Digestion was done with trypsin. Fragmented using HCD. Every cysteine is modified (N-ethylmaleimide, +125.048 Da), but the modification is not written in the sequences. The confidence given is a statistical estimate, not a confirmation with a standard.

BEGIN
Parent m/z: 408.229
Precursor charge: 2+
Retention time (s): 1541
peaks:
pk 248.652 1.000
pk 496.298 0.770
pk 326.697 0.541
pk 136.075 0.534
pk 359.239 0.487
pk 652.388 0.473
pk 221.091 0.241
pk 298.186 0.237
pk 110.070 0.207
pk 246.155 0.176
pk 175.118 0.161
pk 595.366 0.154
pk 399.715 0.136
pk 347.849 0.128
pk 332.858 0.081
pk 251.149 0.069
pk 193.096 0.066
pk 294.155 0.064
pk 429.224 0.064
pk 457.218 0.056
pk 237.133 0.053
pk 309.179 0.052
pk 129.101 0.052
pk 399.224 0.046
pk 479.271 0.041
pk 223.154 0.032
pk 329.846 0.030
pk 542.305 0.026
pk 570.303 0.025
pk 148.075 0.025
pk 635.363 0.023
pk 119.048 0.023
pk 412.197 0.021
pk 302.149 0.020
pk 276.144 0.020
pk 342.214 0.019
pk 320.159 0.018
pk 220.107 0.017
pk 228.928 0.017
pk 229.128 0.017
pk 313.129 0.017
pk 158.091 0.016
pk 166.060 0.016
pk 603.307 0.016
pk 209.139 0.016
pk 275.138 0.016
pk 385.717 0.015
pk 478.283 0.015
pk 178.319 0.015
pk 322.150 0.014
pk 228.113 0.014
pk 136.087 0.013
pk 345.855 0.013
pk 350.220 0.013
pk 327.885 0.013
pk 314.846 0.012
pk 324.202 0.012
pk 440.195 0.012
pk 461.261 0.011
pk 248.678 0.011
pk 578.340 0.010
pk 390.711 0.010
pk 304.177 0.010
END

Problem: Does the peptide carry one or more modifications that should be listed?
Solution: No, none to report.

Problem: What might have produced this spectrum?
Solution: {"YGVHLAR": 0.99}

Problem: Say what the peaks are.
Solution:
110.070  H immonium
136.075  Y immonium
158.091  y1-NH3
175.118  y1
193.096  a2
209.139  int. VH-CO
220.107  b4-H2O 2+
221.091  b2
223.154  int. HL-CO
229.128  y2-NH3
237.133  int. VH
246.155  y2
248.652  y4 2+
251.149  int. HL
294.155  int. GVH
298.186  y5 2+
302.149  b3-H2O
320.159  b3
326.697  y6 2+
342.214  y3-NH3
350.220  int. VHL
359.239  y3
399.224  p-H2O 2+
399.715  p-NH3 2+
429.224  a4
457.218  b4
479.271  y4-NH3
496.298  y4
542.305  a5
570.303  b5
578.340  y5-NH3
595.366  y5
635.363  y6-NH3
652.388  y6

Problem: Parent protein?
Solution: RHTO0S20e01376g1_1 (RHTO0S_20e01376g, A0A061BFQ0, Rhodotorula toruloides), residues 88 to 94; it is shared, with other genes numbering 1.